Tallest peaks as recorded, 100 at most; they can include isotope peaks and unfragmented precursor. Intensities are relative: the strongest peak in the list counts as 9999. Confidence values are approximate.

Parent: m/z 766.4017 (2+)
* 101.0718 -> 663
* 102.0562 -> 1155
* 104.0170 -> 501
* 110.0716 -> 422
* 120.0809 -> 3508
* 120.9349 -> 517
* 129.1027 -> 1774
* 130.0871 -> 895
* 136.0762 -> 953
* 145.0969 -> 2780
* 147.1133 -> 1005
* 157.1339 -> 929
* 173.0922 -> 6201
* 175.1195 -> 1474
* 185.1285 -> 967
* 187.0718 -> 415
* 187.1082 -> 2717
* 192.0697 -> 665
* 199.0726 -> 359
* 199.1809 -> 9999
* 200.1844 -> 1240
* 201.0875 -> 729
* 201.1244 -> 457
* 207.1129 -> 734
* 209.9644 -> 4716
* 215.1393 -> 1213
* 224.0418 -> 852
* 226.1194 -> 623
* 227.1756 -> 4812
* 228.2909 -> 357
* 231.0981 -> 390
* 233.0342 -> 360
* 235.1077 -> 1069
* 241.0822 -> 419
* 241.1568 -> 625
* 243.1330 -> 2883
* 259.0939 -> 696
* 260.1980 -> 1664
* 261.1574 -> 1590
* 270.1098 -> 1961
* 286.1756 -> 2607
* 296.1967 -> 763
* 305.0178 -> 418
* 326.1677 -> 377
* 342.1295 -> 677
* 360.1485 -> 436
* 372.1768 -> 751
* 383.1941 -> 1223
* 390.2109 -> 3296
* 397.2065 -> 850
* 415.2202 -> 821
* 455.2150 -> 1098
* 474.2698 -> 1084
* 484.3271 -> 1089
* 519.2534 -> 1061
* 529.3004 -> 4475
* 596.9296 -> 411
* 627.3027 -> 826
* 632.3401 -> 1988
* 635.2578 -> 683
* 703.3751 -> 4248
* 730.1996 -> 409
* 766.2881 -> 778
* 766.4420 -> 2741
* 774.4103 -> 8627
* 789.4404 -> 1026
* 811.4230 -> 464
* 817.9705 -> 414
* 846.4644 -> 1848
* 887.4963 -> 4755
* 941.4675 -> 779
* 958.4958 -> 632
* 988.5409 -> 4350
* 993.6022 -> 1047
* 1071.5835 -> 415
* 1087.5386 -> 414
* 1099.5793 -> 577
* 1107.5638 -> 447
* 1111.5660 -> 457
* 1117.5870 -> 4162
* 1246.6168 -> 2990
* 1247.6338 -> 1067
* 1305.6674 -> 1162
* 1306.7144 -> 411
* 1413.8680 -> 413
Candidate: TALEETIAALEGGTR - 0.99
Mods: none
Molecular formula: C64H110N18O25
Explained intensity: 44%
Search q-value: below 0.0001
Protein match: Cystathionine beta-lyase MetC (metC, O31632)
Location: 58-72
Species: Bacillus subtilis
Order not fixed by the main ion series: T1-A2, G12-T14
Fragment ions: 102.0562 [imm(E)] | 145.0969 [a2+] | 157.1339 [AL-CO internal] | 173.0922 [b2+] | 175.1195 [y1+] | 185.1285 [AL internal] | 187.0718 [EG internal] | 215.1393 [TI internal] | 231.0981 [ET internal] | 241.0822 [EE-H2O internal] | 243.1330 [LE internal] | 259.0939 [EE internal] | 286.1756 [b3+] | 372.1768 [LEE internal] | 390.2109 [y4+] | 397.2065 [b4-H2O+] | 415.2202 [b4+] | 519.2534 [y5+] | 627.3027 [b6-H2O+] | 632.3401 [y6+] | 703.3751 [y7+] | 774.4103 [y8+] | 811.4230 [b8-H2O+] | 887.4963 [y9+] | 988.5409 [y10+] | 1099.5793 [y11-H2O+] | 1117.5870 [y11+]

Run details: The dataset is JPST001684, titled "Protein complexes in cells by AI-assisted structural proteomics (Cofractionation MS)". Sample source (organism): Bacillus subtilis subsp. subtilis str. 168. The sample: strain: 168. Cleavage enzyme: trypsin. Acquisition was done on Q Exactive.